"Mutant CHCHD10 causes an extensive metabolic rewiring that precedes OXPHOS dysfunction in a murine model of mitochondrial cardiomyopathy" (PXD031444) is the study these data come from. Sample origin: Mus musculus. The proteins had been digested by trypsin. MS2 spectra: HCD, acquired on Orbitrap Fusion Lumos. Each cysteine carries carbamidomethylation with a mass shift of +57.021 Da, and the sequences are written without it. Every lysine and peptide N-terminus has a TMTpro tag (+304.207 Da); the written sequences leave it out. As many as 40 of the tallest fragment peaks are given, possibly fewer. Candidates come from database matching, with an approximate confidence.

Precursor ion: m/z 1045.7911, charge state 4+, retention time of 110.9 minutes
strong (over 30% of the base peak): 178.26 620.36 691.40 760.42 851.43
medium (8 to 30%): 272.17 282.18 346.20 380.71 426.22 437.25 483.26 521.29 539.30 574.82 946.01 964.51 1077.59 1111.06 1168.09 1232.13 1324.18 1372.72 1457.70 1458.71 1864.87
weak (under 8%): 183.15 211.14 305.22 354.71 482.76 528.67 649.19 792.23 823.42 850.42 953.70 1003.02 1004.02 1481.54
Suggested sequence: SEVACLLASSDPLAQISEDKPYAELWMGTHPR
Conf.: 0.90
Modifications: only the fixed ones; Chemical formula: C172[13C]14H293N43[15N]4O57S2; Mass error: +2.1 ppm; Bonds covered: 10 of 31; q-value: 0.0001; Source protein: Mannose-6-phosphate isomerase (Mpi, Q924M7); Species: Mus musculus; Observed mass: 4179.135 Da; Order not fixed by the main ion series: S1-E2, A8-I16, S17-E18, D19-K20, P21-H30, P31-R32
Fragment assignments:
272.17 y2
1457.70 y12
1003.02 y14 2+
1111.06 y16 2+
521.29 b2
620.36 b3
691.40 b4
851.43 b5
964.51 b6
1077.59 b7
282.18 internal PLA
305.22 whole tag
1458.71 y12 isotope